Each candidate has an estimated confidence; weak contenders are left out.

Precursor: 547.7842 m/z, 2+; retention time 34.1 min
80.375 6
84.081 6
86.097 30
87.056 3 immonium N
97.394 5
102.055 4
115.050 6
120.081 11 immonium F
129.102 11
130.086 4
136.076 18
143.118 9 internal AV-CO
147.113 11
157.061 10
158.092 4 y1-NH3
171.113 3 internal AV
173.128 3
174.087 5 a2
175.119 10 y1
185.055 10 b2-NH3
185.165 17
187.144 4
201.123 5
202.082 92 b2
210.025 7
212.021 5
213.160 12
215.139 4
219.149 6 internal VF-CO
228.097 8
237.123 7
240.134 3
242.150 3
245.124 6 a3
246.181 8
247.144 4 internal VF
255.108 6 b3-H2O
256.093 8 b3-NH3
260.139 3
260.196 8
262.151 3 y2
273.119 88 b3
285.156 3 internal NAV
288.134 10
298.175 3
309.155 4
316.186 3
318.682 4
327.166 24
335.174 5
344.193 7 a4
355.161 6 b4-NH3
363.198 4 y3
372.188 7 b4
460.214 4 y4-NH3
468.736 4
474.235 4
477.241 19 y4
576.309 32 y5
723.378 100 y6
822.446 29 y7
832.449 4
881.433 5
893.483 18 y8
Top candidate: SNAVFVNTSR (99%)
Calculated mass: 1093.5516 Da
Precursor mass error: +2.0 ppm
Explained intensity: 64%
Cleavages seen: 8 of 9
Source protein: Glyoxylate reductase/hydroxypyruvate reductase (PLOB_00006472, A0ABN8N970)

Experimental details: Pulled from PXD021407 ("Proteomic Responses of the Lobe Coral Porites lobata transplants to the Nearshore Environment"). Organism(s): Porites lobata. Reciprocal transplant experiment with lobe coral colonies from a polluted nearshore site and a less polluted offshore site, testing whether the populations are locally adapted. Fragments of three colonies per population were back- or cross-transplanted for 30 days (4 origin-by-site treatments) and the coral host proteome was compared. Recorded for this sample: material: coral fragment; extract: host S9 post-mitochondrial protein fraction, tryptic digest. Digest: trypsin. Acquired on Q Exactive with HCD.